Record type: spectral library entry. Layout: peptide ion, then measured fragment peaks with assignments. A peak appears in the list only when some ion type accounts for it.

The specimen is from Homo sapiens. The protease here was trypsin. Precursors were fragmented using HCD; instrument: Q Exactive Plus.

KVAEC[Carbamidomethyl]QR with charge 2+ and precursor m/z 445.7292
72.081(4%) imm V
84.081(100%) imm K-NH3
101.108(16%) a1
175.119(11%) y1
200.175(2%) a2
210.161(3%) b2-H2O
211.144(8%) b2-NH3
228.171(8%) b2
428.251(2%) b4
437.215(16%) parent-NH3 2+
463.206(10%) y3
592.250(11%) y4
663.286(85%) y5
762.354(47%) y6
Match confidence: 99%

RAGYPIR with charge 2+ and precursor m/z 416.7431
70.065(52%) imm P
86.097(100%) imm L/I
112.087(19%) imm R-NH3
136.075(39%) imm Y
157.108(20%) y1-H2O
158.093(20%) y1-NH3
175.119(82%) y1
285.166(13%) b3
303.177(16%) y5 2+
408.229(60%) parent-NH3 2+
548.317(25%) y4
658.365(14%) b6
676.369(16%) y6
Match confidence: 90%

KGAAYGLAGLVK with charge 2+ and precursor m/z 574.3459
84.081(56%) imm K-NH3
86.097(100%) imm L/I
101.107(5%) a1
129.102(55%) y1-H2O
130.086(12%) y1-NH3
136.076(24%) imm Y
147.113(26%) y1
157.133(4%) internal LA-CO
169.097(5%) b2-NH3
171.113(4%) internal GL
185.129(4%) internal LA
242.149(5%) internal GLA
246.181(9%) y2
328.196(3%) b4
657.423(5%) y7
789.423(6%) b9
820.484(4%) y8
902.508(8%) b10
1019.590(7%) y11
Match confidence: 99%